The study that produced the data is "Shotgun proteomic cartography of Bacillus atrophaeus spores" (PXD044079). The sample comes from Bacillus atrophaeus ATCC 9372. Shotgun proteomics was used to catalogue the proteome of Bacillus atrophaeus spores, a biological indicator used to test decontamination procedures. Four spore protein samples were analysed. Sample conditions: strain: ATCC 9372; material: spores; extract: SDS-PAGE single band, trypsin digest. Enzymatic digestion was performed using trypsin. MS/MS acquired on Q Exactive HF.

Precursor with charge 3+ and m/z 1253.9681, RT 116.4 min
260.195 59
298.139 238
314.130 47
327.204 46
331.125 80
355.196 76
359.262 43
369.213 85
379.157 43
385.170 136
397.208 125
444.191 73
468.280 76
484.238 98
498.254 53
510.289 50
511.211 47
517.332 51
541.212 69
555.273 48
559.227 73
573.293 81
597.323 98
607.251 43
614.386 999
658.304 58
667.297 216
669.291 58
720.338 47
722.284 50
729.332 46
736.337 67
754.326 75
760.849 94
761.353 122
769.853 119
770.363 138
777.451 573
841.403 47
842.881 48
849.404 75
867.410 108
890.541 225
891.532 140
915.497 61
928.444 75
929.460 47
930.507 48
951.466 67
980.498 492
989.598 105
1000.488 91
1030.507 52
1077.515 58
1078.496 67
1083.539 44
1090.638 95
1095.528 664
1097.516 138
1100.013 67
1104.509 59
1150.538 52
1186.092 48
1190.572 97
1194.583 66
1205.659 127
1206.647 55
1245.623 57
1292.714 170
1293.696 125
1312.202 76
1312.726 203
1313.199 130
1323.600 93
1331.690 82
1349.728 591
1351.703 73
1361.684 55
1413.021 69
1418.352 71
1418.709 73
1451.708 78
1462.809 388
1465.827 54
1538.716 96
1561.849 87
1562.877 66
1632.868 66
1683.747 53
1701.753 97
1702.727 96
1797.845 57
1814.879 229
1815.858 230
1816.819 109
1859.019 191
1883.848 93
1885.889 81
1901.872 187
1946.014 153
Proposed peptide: HMQNGVSLIDPMNTYISPEAVIGSDTVIYPGTVIK
P(correct): 0.99
PTMs: none
Error: -2.0 ppm
From protein: Bifunctional protein GlmU (glmU, A0ABM5M3B8)
Taxon: Bacillus atrophaeus
Ions assigned: y6+ at 614.386, b10+ at 1095.528, y13+ at 1349.728, y7+ at 777.451, b9+ at 980.498, y14+ at 1462.809, PEA internal at 298.139, b16+ at 1814.879, y8+ at 890.541, b6+ at 667.297, y18+ at 1859.019, b17+ at 1901.872, y12+ at 1292.714, y19+ at 1946.014, SPEA internal at 385.170, y11+ at 1205.659, PEAV internal at 397.208, b14-NH3++ at 761.353, b14++ at 769.853, b8+ at 867.410, y9+ at 989.598, b15+ at 1701.753, b14+ at 1538.716, y10+ at 1090.638, b14-H2O++ at 760.849, b17-H2O+ at 1883.848, b12+ at 1323.600, PGTVI internal at 468.280, PGTV internal at 355.196, b7+ at 754.326, b8-H2O+ at 849.404, PMNT internal at 444.191, b17++ at 951.466, b10-NH3+ at 1078.496, b20++ at 1100.013, y2+ at 260.195, b10-H2O+ at 1077.515, b16-NH3+ at 1797.845, b15-H2O+ at 1683.747, y5+ at 517.332, PEAVI internal at 510.289, b15-NH3++ at 842.881, b4+ at 511.211, PMNTYI internal at 720.338, b3-H2O+ at 379.157, PMNTY internal at 607.251, y3+ at 359.262